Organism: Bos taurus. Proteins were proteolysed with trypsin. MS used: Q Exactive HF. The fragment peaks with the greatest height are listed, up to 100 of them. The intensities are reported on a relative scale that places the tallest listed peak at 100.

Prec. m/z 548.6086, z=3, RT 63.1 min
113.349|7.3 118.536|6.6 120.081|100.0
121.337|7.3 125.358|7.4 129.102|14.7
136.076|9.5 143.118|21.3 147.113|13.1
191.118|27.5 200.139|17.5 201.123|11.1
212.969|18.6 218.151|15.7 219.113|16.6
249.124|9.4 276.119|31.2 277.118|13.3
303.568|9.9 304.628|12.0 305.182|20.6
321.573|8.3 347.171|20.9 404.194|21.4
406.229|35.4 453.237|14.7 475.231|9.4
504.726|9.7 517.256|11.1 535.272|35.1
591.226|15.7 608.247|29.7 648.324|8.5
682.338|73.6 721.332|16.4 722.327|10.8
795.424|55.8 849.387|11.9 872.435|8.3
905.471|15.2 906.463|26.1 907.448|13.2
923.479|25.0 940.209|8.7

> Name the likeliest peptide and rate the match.
FAGQM[Oxidation]GIQLFETSAK
Confidence in the match: 99%
Runners-up: -

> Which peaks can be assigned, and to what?
ion	m/z
Imm-F	120.081
y6+	682.338
y7+	795.424
y4+	406.229
y5+	535.272
b6+	608.247
a2+	191.118
y8-NH3+	906.463
y8+	923.479
b4+	404.194
y3+	305.182
y2-H2O+	200.139
b2+	219.113
b7+	721.332
y2+	218.151
b6-NH3+	591.226
y8-H2O+	905.471
y1-H2O+	129.102
y8-H2O++	453.237
int FE	277.118
y1+	147.113
b8+	849.387
y5-H2O+	517.256
y2-NH3+	201.123
int FE-CO	249.124

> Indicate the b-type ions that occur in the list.
b2, b4, b6, b7 and b8.

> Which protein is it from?
Ras-related protein Rab-35 (RAB35, A0AAA9TWE6), residues 345 to 359.